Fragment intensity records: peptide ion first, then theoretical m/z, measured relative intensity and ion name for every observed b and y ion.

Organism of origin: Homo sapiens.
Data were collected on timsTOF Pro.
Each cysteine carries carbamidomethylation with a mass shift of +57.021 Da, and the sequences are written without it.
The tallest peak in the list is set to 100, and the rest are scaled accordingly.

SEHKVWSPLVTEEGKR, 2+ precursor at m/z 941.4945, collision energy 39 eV
354.141:96% <b3>; 482.236:53% <b4>; 581.304:75% <b5>; 767.383:46% <b6>; 818.437:32% <y7>; 854.416:42% <b7>; 1028.573:100% <y9>; 1115.605:28% <y10>
1163.621:30% <b10>; 1301.685:36% <y11>

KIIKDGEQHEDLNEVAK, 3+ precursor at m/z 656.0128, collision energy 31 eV
317.218:33% <y3>; 525.291:81% <b9²⁺>; 560.304:41% <y5>; 598.392:25% <b5>; 647.325:70% <b11²⁺>; 862.926:100% <y15²⁺>; 917.457:14% <y8>; 919.468:58% <y16²⁺>

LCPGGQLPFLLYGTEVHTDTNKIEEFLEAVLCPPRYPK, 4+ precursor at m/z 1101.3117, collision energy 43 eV
274.122:86% <b2>; 428.196:63% <b4>; 600.832:36% <y10²⁺>; 613.276:41% <b6>; 660.383:20% <y5>; 726.360:49% <b7>; 757.436:22% <y6>; 917.466:62% <y7>
1100.541:41% <b20²⁺>; 1102.083:100% <y18²⁺>; 1129.619:37% <y9>; 1152.606:89% <y19²⁺>; 1196.650:53% <b11>; 1200.656:11% <y10>; 1221.610:44% <b22²⁺>; 1260.644:49% <y21²⁺>
1329.173:54% <y22²⁺>; 1329.698:11% <y11>; 1378.707:73% <y23²⁺>; 1522.263:43% <y26²⁺>; 1603.795:37% <y27²⁺>

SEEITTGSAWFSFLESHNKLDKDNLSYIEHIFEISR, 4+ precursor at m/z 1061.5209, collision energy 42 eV
346.124:61% <b3>; 451.248:11% <y7²⁺>; 459.209:49% <b4>; 560.256:41% <b5>; 572.311:100% <y9²⁺>; 661.304:70% <b6>; 718.325:37% <b7>; 1393.711:35% <y11>

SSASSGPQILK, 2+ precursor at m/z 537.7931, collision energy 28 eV
260.197:60% <y2>; 373.281:24% <y3>; 598.392:51% <y5>; 655.414:100% <y6>; 742.446:91% <y7>; 829.478:89% <y8>; 900.515:72% <y9>; 928.473:12% <b10>
987.547:45% <y10>

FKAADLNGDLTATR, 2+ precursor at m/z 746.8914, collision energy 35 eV
276.167:97% <y2>; 276.171:68% <b2>; 347.204:38% <y3>; 418.245:32% <b4>; 448.251:100% <y4>; 533.272:50% <b5>; 561.336:43% <y5>; 646.356:63% <b6>
676.362:42% <y6>; 733.384:58% <y7>; 760.399:68% <b7>; 847.427:13% <y8>; 932.447:53% <b9>; 960.511:12% <y9>; 1075.538:70% <y10>; 1146.575:49% <y11>
1146.579:37% <b11>; 1217.612:75% <y12>; 1217.616:83% <b12>; 1345.707:43% <y13>